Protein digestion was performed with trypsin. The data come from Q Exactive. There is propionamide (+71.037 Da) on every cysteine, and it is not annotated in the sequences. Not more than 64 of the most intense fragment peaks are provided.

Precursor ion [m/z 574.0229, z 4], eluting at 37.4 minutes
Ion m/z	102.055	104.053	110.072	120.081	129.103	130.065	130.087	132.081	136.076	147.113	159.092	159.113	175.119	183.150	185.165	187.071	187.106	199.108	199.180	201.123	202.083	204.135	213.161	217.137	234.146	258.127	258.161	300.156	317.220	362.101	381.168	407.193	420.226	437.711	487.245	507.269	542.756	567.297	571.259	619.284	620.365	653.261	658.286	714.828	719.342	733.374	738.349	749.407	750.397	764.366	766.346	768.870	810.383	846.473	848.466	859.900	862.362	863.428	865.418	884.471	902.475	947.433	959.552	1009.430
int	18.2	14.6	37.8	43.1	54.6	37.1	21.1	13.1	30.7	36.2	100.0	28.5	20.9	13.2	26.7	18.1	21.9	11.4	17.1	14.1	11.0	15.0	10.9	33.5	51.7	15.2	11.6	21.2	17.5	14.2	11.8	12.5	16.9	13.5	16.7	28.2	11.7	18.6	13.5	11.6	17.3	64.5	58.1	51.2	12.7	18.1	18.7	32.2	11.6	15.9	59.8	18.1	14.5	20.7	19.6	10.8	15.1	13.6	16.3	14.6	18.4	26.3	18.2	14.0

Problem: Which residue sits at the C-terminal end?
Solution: Residue: lysine (K).

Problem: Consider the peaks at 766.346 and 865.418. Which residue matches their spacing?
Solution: The interval measures 99.072 and matches valine (V), residue mass 99.068.

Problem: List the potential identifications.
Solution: KYDMDLVLCGHHQDFWSK, 0.99

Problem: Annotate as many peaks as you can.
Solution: Imm-M = 104.053, Imm-H = 110.072, Imm-F = 120.081, y1-H2O+ = 129.103, y1-NH3+ = 130.087, Imm-Y = 136.076, y1+ = 147.113, Imm-W = 159.092, internal LV-CO = 185.165, internal LV = 213.161, y2+ = 234.146, internal DMD = 362.101, b3+ = 407.193, y3+ = 420.226, y8++ = 542.756, y4+ = 567.297, y9++ = 571.259, b5+ = 653.261, y10++ = 658.286, y11++ = 714.828, a6+ = 738.349, y12++ = 764.366, b6+ = 766.346, y6+ = 810.383, b7+ = 865.418, y7+ = 947.433